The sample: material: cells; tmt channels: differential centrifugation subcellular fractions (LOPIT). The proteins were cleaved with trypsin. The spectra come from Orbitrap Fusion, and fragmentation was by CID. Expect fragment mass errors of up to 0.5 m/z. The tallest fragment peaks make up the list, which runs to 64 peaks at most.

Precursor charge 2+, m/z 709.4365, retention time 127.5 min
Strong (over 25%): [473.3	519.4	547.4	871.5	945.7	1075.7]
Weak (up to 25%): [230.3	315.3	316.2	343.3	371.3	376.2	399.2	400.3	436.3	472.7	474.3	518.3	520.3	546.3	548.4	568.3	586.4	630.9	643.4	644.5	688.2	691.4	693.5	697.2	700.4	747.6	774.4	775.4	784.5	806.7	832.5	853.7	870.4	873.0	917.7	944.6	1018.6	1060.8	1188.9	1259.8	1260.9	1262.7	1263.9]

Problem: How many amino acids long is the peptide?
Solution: 9 residues in total.

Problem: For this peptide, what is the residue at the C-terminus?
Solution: Lysine, i.e. K.

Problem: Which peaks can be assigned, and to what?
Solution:
376.2 y1
473.3 y2
586.4 y3
643.4 y4
774.4 y5
871.5 y6
1018.6 y7
1075.7 y8
343.3 b1
400.3 b2
547.4 b3
775.4 b5
832.5 b6
945.7 b7
315.3 a1
519.4 a3
747.6 a5
917.7 a7
700.4 parent-H2O++
474.3 y2 13C
548.4 b3 13C

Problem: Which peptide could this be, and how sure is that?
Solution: {"(tmt)-LGFPMGLPK(tmt)": "confident, 99%"}